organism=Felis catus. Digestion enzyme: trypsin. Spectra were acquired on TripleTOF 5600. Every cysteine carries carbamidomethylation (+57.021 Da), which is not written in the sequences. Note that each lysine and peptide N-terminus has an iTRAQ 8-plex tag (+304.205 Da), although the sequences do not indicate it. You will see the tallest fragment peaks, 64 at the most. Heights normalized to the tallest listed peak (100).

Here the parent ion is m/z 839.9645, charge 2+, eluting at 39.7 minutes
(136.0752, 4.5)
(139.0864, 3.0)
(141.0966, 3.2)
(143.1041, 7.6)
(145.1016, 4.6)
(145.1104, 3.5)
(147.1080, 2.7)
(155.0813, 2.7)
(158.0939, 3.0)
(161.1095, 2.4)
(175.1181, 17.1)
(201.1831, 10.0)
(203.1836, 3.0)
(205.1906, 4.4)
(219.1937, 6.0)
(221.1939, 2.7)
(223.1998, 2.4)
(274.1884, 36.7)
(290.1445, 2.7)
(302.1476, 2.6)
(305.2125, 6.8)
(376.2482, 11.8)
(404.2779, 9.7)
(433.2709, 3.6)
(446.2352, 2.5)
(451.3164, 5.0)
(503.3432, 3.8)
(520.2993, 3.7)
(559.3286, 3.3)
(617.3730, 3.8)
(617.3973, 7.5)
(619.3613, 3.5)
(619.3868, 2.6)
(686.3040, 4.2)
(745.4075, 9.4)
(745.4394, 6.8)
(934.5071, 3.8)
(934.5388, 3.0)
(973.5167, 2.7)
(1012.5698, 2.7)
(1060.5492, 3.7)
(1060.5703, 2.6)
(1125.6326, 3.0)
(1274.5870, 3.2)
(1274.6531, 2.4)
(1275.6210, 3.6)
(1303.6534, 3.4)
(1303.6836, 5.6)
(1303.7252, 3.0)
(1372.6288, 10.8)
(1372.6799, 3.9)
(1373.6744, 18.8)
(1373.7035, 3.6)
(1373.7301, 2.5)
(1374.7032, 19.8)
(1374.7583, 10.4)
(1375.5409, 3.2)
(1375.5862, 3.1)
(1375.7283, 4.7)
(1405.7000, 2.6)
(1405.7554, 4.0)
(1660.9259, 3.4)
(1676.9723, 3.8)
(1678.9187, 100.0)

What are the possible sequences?
AGSVSLDSVLGDVR
Match probability: 0.99
Other contenders: none found

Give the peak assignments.
y1-NH3 at 158.0939, y1 at 175.1181, y2 at 274.1884, whole tag at 305.2125, b1 at 376.2482, b2 at 433.2709, y4 at 446.2352, b3 at 520.2993, y5 at 559.3286, b4 at 619.3613, y7 at 745.4075, b7 at 934.5071, y9 at 973.5167, y10 at 1060.5703, y13 at 1303.6836, b12 at 1405.7554, prec at 1678.9187

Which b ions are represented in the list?
b1, b2, b3, b4, b7 and b12.

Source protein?
Formin like 1 (FMNL1, A0ABI7WYB4), residues 926 to 939.